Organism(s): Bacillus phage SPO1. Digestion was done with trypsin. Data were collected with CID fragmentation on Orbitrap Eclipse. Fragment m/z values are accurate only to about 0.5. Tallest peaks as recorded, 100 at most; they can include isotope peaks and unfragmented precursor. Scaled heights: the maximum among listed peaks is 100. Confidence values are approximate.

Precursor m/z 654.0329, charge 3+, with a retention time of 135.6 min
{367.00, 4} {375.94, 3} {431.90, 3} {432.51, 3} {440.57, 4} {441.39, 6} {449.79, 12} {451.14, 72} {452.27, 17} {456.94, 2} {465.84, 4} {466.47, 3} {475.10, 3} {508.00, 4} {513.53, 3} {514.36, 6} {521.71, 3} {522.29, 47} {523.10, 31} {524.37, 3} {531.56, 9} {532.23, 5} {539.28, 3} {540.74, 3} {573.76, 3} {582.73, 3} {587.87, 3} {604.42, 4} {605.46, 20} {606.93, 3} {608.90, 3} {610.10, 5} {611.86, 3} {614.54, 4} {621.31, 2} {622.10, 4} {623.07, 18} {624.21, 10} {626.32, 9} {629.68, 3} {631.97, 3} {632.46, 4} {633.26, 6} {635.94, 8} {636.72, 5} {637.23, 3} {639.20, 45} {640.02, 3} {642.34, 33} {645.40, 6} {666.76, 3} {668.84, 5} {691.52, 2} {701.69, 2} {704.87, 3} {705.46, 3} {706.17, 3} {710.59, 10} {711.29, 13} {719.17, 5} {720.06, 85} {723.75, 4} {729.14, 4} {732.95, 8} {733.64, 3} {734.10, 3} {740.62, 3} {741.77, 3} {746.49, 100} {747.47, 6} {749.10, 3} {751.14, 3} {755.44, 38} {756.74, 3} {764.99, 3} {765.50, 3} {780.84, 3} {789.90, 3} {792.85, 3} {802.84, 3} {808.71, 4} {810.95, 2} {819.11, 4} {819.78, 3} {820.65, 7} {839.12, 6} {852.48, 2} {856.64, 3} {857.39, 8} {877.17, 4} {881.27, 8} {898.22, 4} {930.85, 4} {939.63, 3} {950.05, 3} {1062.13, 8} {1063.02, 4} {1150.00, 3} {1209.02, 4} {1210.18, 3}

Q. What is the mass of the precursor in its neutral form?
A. 1959.077 Da [(m/z − 1.00728) × 3].

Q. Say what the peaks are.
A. y5^2+ 449.79, y1 451.14, y1 M+1 452.27, y2 522.29, b7^2+ 531.56, y3 623.07, b10-H2O^2+ 710.59, b10^2+ 720.06, b11-H2O^2+ 746.49, y4 751.14, b11^2+ 755.44, y5 898.22

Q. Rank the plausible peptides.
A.
#1 (tmtpro)-AEVEESIFQTAK(tmtpro) - 98%

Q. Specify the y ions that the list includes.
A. y1, y2, y3, y4 and y5.

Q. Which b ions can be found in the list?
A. b7, b10 and b11.

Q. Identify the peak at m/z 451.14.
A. What appears at m/z 451.14 is y1, namely the last residue (K), charge 1+.